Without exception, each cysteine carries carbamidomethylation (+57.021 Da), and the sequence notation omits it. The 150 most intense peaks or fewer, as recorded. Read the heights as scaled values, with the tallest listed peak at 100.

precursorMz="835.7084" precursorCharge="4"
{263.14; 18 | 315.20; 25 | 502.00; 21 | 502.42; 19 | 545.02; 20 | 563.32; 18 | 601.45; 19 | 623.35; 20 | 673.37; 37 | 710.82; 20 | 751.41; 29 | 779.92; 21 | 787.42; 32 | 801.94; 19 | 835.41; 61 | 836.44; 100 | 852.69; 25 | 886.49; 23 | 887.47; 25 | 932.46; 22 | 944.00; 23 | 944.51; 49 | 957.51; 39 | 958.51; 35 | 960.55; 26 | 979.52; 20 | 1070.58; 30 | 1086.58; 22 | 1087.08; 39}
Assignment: LSYDPIKDFKPIANVANVANVIAVNPNFPAK (90%)
Modifications: none | Formula: C155H243N39O43 | Calculated mass: 3338.8027 Da | Mass error: +0.5 ppm | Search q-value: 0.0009 | Protein: Extra-cytoplasmic Solute Receptor protein (bug, Q1LR19) | Residues: 109-139 | Organism: Cupriavidus metallidurans | Order not shown by the fragments: L1-D8, F9-N14, V15-N17, V18-V21, P26-F28, P29-K31
Labelled peaks:
315.20 y3
673.37 y6
787.42 y7
886.49 y8
957.51 y9
1070.58 y10
932.46 b8
801.94 b14²⁺
944.00 b17²⁺
944.51 b17²⁺ isotope
958.51 y9 isotope

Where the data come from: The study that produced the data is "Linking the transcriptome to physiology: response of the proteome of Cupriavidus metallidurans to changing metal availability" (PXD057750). Species of origin: Cupriavidus metallidurans CH34. Conditions of this sample: medium: Tris-buffered mineral salt medium with sodium gluconate. Protease: trypsin. Mass spectrometer: Orbitrap Exploris 480. Fragmentation method: HCD.